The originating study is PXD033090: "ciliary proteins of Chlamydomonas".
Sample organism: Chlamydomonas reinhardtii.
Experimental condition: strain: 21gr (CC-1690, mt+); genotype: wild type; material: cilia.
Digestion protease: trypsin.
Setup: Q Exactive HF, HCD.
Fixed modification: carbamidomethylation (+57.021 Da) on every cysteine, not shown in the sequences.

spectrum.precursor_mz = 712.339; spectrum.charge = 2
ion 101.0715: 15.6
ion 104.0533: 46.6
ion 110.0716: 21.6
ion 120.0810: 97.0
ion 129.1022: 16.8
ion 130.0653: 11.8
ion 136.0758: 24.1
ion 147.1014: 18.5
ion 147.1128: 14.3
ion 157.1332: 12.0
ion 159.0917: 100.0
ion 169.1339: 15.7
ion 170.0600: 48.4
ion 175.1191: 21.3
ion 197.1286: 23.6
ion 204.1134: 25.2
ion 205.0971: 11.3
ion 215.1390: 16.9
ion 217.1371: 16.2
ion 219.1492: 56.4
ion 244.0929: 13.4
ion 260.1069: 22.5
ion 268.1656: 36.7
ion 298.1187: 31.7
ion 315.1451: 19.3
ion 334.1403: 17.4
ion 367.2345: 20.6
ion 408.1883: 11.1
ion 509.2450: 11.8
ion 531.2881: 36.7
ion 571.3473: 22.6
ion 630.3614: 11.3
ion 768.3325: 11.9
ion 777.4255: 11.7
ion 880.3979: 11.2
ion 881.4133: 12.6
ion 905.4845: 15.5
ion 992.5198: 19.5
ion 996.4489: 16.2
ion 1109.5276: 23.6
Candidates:
#1 WQLDLMQTCTK (confidence 99%)
Molecular formula: C61H98N16O19S2
Theoretical neutral mass: 1422.6636 Da
Explained intensity: 33%
Taxon: Chlamydomonas reinhardtii
Stretches of unproven order: W1-Q2, M6-Q7, C9-T10
Marked peaks: y1 at 147.1128; y3 at 408.1883; y4 at 509.2450; y6 at 768.3325; y7 at 881.4133; y8 at 996.4489; y9 at 1109.5276; b2 at 315.1451; y1-H2O at 129.1022; b2-NH3 at 298.1187; immonium Q at 101.0715; immonium M at 104.0533; immonium W at 159.0917